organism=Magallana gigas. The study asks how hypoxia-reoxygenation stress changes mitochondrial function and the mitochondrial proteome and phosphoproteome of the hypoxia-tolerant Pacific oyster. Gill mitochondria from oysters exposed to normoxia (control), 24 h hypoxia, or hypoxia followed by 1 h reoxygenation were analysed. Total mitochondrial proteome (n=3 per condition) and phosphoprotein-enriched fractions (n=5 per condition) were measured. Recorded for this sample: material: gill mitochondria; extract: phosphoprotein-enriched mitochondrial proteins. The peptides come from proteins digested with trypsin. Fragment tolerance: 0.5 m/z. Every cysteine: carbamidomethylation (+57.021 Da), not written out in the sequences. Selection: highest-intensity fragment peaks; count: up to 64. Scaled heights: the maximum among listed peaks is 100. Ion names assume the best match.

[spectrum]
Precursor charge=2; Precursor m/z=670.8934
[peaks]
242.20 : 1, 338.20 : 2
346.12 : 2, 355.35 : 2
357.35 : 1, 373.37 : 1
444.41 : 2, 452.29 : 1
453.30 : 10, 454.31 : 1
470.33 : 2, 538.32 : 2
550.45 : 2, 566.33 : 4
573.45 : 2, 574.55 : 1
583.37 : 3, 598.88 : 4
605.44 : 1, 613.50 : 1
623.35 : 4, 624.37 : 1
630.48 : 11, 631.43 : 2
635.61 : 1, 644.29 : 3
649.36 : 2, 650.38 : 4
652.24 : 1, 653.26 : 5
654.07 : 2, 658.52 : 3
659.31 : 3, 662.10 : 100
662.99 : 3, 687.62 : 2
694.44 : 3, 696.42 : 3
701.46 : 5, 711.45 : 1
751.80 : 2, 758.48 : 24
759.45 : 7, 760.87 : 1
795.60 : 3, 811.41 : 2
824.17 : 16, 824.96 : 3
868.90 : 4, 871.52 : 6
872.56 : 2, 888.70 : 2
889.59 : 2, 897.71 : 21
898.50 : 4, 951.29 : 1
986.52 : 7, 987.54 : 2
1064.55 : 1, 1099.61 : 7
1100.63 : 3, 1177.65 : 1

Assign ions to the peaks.
444.41	y4
630.48	y6
701.46	y7
758.48	y8
871.52	y9
986.52	y10
1099.61	y11
583.37	b5
711.45	b7
453.30	b4-NH3
566.33	b5-NH3
623.35	b6-NH3
694.44	b7-NH3
662.10	prec-H2O 2+
454.31	b4-NH3 isotope
624.37	b6-NH3 isotope
631.43	y6 isotope
759.45	y8 isotope
872.56	y9 isotope
987.54	y10 isotope
1100.63	y11 isotope

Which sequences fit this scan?
QLLDLGAGEALLK
How sure: 99%

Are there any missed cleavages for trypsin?
None were missed.

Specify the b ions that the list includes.
b5 and b7.

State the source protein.
EDR1/CTR1/ARMC3-like peptidase-like domain-containing protein (A0A8W8L5Q7), residues 78 to 90 (not unique: other genes encoding it, 3).

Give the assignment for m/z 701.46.
m/z: 701.46 | Ion: y7 | Description: the last 7 residues (AGEALLK), charge 1+